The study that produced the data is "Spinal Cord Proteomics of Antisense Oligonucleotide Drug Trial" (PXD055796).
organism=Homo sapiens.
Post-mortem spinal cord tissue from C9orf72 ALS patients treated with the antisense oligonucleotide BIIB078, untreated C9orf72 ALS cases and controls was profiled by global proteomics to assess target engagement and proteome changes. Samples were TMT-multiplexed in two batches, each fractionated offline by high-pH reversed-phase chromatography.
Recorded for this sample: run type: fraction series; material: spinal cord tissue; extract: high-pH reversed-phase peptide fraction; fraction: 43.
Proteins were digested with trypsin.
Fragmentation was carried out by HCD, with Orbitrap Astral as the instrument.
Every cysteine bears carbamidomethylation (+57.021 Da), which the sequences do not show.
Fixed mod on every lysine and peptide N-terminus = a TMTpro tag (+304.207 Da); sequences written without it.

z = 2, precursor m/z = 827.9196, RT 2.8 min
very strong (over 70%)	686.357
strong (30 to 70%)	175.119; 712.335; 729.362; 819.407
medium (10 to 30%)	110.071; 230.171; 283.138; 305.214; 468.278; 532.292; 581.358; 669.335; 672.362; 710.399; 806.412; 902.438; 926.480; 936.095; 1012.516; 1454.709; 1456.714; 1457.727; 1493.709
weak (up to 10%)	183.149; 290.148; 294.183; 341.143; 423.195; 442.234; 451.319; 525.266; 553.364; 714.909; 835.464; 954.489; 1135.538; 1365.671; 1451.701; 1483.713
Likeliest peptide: YIETDPANR[Deamidated]DR (prob. 0.60) or YIETDPAN[Deamidated]RDR (prob. 0.30)
Localization is not certain.
Annotation (first sequence):
| m/z | ion |
|---|---|
| 175.119 | y1 |
| 283.138 | int. PAN |
| 290.148 | y2 |
| 305.214 | intact tag |
| 468.278 | b1 |
| 553.364 | a2 |
| 581.358 | b2 |
| 710.399 | b3 |
| 712.335 | y6-NH3 |
| 729.362 | y6 |
| 819.407 | precursor-NH3++ |
| 926.480 | b5 |
| 1365.671 | b9 |